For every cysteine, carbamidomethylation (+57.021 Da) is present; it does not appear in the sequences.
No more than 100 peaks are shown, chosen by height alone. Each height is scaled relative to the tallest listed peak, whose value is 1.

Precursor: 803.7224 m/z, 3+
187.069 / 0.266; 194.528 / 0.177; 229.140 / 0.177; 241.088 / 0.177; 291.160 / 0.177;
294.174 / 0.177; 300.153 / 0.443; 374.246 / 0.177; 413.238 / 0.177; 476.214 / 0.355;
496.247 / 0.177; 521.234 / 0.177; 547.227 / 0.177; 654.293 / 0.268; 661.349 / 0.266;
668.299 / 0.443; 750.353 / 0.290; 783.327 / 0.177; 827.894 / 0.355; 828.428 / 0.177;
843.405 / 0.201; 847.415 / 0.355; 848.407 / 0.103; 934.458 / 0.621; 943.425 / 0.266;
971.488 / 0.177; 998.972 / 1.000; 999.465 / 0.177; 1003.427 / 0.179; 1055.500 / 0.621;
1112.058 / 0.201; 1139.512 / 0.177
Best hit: DALLENVTVREDGTIDFDDGSK (prob. 90%)
Elemental formula: C101H161N27O41 | Explained intensity: 33% | Bond coverage: 6 of 21 | From protein: Phosphoenolpyruvate carboxykinase (ATP) (pckA, Q8X733) | Position in protein: 307-328 | Organism: Escherichia coli | Neutral mass: 2408.145 Da
Assignments:
y18²⁺ 998.972
y17²⁺ 934.458
y6 668.299
y15²⁺ 827.894
y20²⁺ 1112.058
y7 783.327
y18²⁺+i 999.465

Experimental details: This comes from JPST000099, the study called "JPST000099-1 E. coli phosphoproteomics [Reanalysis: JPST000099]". Sample organism: Escherichia coli. Recorded for this sample: extract: phosphopeptide enrichment. The proteins had been digested by trypsin. Acquisition was done on TripleTOF 5600.